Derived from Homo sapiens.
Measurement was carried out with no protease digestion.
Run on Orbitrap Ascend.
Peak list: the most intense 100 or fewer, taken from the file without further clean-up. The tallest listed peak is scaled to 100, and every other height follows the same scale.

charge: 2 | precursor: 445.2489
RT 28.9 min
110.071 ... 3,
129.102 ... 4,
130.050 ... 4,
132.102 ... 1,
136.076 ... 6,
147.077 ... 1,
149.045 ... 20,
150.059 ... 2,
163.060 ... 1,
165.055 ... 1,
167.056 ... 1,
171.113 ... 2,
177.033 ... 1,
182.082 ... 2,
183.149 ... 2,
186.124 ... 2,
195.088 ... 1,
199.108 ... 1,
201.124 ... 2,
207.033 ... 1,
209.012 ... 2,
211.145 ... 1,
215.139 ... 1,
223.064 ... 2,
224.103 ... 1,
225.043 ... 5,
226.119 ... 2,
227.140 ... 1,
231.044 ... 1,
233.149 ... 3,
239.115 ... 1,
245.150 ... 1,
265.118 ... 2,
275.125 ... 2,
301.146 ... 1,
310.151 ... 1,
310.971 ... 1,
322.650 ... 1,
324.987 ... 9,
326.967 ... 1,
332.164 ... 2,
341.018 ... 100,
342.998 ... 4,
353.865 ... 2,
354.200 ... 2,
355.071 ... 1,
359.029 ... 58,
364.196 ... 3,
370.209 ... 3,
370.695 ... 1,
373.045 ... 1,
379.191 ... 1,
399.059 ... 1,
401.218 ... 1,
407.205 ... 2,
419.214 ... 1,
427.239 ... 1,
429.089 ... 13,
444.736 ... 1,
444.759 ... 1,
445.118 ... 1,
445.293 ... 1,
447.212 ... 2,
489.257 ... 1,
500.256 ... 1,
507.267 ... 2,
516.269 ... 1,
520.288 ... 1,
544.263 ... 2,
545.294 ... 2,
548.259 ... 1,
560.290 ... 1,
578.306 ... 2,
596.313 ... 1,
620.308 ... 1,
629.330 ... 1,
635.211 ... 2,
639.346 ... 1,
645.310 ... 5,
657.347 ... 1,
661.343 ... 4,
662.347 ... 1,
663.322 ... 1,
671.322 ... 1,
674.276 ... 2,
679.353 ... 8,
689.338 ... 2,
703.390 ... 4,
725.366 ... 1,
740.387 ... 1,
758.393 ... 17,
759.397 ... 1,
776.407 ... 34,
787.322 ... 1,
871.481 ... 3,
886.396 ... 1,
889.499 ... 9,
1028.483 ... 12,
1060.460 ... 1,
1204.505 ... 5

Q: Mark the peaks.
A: 132.10 -> y1 +L; 233.15 -> y2 +T; 370.21 -> y3 +H; 507.27 -> y4 +H; 578.31 -> y5 +A; 679.35 -> y6 +T; 776.41 -> y7 +P; 211.15 -> b2 +LP; 520.29 -> b5 +TAH; 657.35 -> b6 +H; 758.39 -> b7 +T; 215.14 -> y2-H2O; 489.26 -> y4-H2O; 560.29 -> y5-H2O; 661.34 -> y6-H2O; 740.39 -> b7-H2O; 370.70 -> b7-H2O++; 183.15 -> a2; 310.15 -> internal TAH; 407.21 -> internal PTAH; 447.21 -> internal TAHH; 544.26 -> internal PTAHH; 645.31 -> internal PTAHHT; 110.07 -> immonium H; 662.35 -> y6-H2O M+1; 759.40 -> b7 M+1

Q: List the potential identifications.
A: LPTAHHTL
Match probability: 99%
Runners-up: none close